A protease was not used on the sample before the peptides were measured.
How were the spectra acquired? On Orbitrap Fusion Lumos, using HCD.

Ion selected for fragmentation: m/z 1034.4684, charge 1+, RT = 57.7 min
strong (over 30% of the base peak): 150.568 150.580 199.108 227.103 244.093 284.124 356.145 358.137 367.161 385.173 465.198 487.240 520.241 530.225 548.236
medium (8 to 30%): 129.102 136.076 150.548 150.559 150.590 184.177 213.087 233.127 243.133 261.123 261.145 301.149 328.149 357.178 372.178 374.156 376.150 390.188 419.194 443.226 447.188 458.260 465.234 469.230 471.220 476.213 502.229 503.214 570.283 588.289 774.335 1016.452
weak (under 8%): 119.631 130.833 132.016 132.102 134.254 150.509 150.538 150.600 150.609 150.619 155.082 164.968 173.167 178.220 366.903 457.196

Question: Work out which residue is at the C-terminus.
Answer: Leucine or isoleucine, i.e. L/I.

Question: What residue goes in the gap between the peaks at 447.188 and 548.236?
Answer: A difference of 101.048 is observed; it matches threonine (T), residue mass 101.048.

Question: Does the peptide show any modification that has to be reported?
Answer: Nope.

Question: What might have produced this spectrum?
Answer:
  YPDATPEEL: near certain

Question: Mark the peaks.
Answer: 132.102 -> y1+ | 261.145 -> y2+ | 390.188 -> y3+ | 487.240 -> y4+ | 588.289 -> y5+ | 261.123 -> b2+ | 376.150 -> b3+ | 447.188 -> b4+ | 548.236 -> b5+ | 774.335 -> b7+ | 243.133 -> y2-H2O+ | 372.178 -> y3-H2O+ | 469.230 -> y4-H2O+ | 570.283 -> y5-H2O+ | 530.225 -> b5-H2O+ | 233.127 -> a2+ | 419.194 -> a4+ | 520.241 -> a5+ | 1016.452 -> precursor-H2O+ | 284.124 -> int(PDA) | 328.149 -> int(TPE) | 356.145 -> int(PEE) | 385.173 -> int(PDAT) | 457.196 -> int(TPEE) | 136.076 -> imm. Y

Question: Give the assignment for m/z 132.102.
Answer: That's y1+ at m/z 132.102, in other words the last residue (L), charge 1+.